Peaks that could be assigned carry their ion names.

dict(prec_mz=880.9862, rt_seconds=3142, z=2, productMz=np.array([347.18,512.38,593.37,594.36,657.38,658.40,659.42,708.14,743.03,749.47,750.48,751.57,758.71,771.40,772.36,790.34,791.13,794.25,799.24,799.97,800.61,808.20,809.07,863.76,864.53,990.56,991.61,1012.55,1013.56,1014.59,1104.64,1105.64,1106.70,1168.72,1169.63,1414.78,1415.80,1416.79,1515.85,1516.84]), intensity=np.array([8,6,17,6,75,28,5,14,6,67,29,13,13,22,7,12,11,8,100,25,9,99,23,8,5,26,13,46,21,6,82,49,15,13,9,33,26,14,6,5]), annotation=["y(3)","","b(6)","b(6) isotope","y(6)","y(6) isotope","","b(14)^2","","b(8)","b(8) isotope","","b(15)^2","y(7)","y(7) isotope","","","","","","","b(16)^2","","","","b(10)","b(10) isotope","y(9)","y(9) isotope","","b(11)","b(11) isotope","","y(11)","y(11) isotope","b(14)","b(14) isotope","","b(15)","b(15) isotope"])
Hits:
  AITHAVGVQLNPNVTVQ - almost certain
Elemental formula: C77H129N23O24
Monoisotopic mass: 1759.9581 Da
Precursor error: -0.1 ppm
Matched intensity: 73%
Bond coverage: 7 of 16
Neutral mass: 1759.958 Da

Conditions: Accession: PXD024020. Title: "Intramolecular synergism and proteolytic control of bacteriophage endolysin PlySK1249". The study's record names Streptococcus agalactiae FSL S3-026 and Streptococcus dysgalactiae subsp. equisimilis SK1249. Peptidoglycan digests were filtered (5 kDa) and C18-desalted; gel bands and FASP-digested fractions were trypsin-digested. Nano-LC C18 reversed phase, data-dependent HCD on Q Exactive Plus or Orbitrap Fusion. Digest: trypsin. Low-resolution MS/MS; allow 0.5 m/z on fragment masses.